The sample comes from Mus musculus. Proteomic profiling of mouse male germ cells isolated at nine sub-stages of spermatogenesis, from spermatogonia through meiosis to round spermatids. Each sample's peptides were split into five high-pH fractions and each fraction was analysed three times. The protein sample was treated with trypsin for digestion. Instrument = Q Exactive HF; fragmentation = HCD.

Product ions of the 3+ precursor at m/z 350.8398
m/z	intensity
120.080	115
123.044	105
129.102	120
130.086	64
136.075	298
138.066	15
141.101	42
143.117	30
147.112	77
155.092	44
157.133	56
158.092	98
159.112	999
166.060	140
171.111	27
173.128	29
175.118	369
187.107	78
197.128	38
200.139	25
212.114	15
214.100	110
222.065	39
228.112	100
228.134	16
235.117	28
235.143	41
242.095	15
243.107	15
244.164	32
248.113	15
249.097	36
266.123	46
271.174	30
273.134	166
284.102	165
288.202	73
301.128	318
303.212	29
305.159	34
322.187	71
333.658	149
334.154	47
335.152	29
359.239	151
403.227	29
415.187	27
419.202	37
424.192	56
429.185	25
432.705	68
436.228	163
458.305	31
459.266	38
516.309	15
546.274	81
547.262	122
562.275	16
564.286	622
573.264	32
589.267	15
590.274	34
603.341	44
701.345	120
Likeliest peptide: SVYHQNFR 99%
Error: -6.4 ppm | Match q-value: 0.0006 | Source protein: N-sulfoglucosamine sulfohydrolase (Sgsh, Q9JHK6) | Species: Mus musculus | Residues the ladder does not order: S1-V2
Explained peaks:
  120.080 imm(F)
  136.075 imm(Y)
  158.092 y1-NH3
  159.112 a2
  175.118 y1
  187.107 b2
  243.107 internal-QN
  266.123 internal-HQ
  273.134 internal-YH-CO
  301.128 internal-YH
  305.159 y2-NH3
  322.187 y2
  419.202 y3-NH3
  424.192 y6-NH3²⁺
  429.185 internal-YHQ
  432.705 y6²⁺
  436.228 y3
  546.274 y4-H2O
  547.262 y4-NH3
  564.286 y4
  701.345 y5